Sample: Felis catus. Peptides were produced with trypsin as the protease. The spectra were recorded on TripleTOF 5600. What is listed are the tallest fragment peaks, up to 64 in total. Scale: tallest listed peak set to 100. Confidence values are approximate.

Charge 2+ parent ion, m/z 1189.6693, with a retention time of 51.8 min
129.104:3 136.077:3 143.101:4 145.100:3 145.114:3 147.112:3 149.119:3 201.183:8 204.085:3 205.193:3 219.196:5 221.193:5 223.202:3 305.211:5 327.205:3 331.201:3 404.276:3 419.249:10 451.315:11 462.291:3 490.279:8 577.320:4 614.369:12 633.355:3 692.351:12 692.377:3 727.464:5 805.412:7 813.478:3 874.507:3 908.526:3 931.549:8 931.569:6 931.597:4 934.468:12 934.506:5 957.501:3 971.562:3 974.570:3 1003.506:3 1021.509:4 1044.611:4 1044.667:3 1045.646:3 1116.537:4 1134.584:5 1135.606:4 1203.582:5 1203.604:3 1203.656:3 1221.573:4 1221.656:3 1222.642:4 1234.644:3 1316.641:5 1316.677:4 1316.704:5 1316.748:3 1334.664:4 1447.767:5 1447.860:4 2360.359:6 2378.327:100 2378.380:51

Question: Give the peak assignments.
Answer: 451.315 (y(1)), 727.464 (y(3)), 931.549 (y(5)), 1044.611 (y(6)), 419.249 (b(1)), 577.320 (b(3)), 692.351 (b(4)), 934.468 (b(6)), 1021.509 (b(7)), 1134.584 (b(8)), 1447.767 (b(11)), 614.369 (y(8)-NH3++), 1003.506 (b(7)-H2O), 1203.604 (b(9)-H2O), 1316.704 (b(10)-H2O), 462.291 (a(2)), 2378.327 (precursor), 136.077 (Y immonium), 305.211 (whole tag)

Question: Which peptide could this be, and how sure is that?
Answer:
- (itraq8)-NASDIESLSILGFIYK(itraq8) (very high, 99%)

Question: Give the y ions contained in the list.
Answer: y1, y3, y5 and y6.